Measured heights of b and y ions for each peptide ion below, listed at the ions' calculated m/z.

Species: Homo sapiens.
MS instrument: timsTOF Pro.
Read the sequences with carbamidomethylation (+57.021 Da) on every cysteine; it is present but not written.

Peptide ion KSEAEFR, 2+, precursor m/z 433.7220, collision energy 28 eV
- {216.134, 63.77} (b2)
- {322.187, 60.64} (y2)
- {522.267, 61.43} (y4)
- {545.257, 66.94} (b5)
- {651.310, 59.86} (y5)
- {738.342, 100.00} (y6)

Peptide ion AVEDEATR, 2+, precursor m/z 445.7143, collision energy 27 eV
- {276.167, 31.15} (y2)
- {476.246, 54.10} (y4)
- {591.273, 36.06} (y5)
- {615.262, 49.73} (b6)
- {720.316, 68.85} (y6)
- {819.384, 100.00} (y7)

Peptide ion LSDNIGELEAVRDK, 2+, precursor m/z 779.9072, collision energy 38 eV
- {316.150, 93.85} (b3)
- {517.309, 49.12} (y4)
- {543.277, 97.36} (b5)
- {588.346, 30.71} (y5)
- {717.389, 100.00} (y6)
- {729.341, 78.96} (b7)
- {830.473, 82.47} (y7)
- {1016.537, 96.48} (y9)
- {1129.621, 57.91} (y10)
- {1141.573, 83.35} (b11)
- {1243.664, 37.72} (y11)
- {1445.723, 36.84} (y13)

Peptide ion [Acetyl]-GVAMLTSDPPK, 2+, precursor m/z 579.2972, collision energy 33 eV
- {244.166, 47.63} (y2)
- {270.145, 33.50} (b3)
- {514.269, 56.59} (b5)
- {543.277, 24.52} (y5)
- {757.409, 45.75} (y7)
- {888.450, 100.00} (y8)
- {914.429, 53.32} (b9)